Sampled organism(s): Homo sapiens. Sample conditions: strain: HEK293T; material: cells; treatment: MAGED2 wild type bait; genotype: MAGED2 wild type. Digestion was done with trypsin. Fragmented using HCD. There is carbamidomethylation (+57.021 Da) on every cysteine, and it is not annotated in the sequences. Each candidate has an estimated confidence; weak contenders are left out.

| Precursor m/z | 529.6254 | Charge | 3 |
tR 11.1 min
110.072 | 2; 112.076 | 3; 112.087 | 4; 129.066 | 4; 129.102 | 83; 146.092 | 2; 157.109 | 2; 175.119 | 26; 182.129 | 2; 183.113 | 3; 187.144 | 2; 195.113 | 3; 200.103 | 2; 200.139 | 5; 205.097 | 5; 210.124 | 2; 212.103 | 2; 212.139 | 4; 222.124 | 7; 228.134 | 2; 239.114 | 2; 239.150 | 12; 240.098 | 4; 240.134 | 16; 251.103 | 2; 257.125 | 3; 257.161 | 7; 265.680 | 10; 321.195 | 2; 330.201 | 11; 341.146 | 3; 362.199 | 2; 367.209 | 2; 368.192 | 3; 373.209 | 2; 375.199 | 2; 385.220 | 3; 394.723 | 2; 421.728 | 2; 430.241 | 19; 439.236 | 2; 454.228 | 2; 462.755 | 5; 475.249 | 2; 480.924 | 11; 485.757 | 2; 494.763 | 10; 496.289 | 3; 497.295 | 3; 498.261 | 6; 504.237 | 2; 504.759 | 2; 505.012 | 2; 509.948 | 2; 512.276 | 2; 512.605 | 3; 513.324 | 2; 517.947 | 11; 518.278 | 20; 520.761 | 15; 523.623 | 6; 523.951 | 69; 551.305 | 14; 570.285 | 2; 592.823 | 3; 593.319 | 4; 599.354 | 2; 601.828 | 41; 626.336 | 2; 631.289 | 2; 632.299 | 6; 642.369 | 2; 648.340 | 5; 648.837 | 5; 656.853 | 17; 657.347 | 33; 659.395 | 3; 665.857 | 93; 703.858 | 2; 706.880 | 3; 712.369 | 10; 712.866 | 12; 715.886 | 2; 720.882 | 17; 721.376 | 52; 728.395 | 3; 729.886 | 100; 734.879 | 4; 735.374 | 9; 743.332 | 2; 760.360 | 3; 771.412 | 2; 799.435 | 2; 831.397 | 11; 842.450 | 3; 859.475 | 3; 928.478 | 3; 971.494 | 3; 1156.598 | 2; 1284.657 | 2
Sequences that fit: {"KQQTLEAEEAKRR": "near certain"}
Formula: C65H115N23O23
Error: +0.5 ppm
Share of listed intensity explained: 66%
Backbone bonds with an ion: 10 of 12
From protein: Drebrin (DBN1, Q16643)
Taxon: Homo sapiens
Measured neutral mass: 1585.854 Da
Fragment annotation: 112.09 Imm-R-NH3, 157.11 y1-H2O, 175.12 y1, 200.14 AK internal, 239.15 b2-H2O, 240.13 b2-NH3, 257.13 QQ internal, 257.16 b2, 265.68 y4++, 321.20 y5-H2O++, 330.20 y5++, 367.21 b3-H2O, 368.19 b3-NH3, 385.22 b3, 394.72 y6++, 421.73 y7-NH3++, 430.24 y7++, 485.76 y8-H2O++, 494.76 y8++, 513.32 y4-NH3, 523.62 precursor-H2O+++, 523.95 precursor-NH3+++, 551.31 y9++, 592.82 y10-H2O++, 593.32 y10-NH3++, 599.35 b5, 601.83 y10++, 642.37 y5-NH3, 656.85 y11-H2O++, 657.35 y11-NH3++, 659.40 y5, 665.86 y11++, 706.88 b12++, 720.88 y12-H2O++, 721.38 y12-NH3++, 728.40 b6, 729.89 y12++, 771.41 y6-NH3, 799.44 b7, 842.45 y7-NH3, 859.48 y7, 928.48 b8, 971.49 y8-NH3